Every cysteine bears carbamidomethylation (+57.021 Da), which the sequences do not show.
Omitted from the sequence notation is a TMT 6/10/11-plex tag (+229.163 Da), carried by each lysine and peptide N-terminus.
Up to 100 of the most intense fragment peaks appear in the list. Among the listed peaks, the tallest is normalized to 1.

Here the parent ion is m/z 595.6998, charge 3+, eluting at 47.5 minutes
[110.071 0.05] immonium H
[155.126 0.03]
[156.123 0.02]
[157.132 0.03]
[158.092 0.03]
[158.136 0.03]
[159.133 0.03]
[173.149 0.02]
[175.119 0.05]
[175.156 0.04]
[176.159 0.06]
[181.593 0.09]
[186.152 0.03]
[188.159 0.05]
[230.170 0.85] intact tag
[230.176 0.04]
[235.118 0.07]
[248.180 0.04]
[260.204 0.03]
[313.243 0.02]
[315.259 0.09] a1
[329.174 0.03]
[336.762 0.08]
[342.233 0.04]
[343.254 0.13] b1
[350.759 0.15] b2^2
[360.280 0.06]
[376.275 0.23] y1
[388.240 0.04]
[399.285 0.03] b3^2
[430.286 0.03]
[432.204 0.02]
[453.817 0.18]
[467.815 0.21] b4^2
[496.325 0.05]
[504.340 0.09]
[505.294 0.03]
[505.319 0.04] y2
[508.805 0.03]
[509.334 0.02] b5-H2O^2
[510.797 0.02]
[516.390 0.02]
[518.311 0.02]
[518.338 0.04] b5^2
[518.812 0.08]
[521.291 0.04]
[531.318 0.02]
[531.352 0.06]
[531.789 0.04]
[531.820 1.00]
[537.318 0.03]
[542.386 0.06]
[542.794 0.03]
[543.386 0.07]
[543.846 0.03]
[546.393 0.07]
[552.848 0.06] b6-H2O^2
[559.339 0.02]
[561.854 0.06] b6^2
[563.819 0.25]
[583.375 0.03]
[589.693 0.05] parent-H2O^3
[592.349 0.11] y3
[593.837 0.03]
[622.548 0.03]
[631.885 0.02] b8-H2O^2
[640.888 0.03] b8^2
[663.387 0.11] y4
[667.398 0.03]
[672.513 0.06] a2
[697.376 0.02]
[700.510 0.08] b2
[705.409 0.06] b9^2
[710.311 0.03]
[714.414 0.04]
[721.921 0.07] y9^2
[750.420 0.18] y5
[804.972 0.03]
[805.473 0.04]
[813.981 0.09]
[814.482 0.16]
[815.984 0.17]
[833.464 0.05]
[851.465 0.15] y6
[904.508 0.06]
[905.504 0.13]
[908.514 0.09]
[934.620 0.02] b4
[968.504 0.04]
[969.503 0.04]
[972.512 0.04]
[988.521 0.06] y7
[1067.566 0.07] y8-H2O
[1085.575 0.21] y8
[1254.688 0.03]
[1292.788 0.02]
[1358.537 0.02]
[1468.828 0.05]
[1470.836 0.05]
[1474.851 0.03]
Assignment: IKPHTSASEK (0.99)
Modified residues: only the fixed ones; Elemental formula: C71[13C]12H140N17[15N]3O22; Error: +0.6 ppm; Backbone bonds with an ion: 9 of 9; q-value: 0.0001; From protein: Peroxiredoxin-like 2A (PRXL2A, A0A4X1SGY1); Species: Sus scrofa; Neutral mass: 1784.078 Da

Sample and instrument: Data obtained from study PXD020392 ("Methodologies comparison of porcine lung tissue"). The material is from Sus scrofa domesticus. The sample: material: lung tissue; tmt mix: control and hydrogen sulfide inhalation lung samples; fraction: fraction 4. Protease used: trypsin. Instrument: Orbitrap Fusion Lumos, HCD.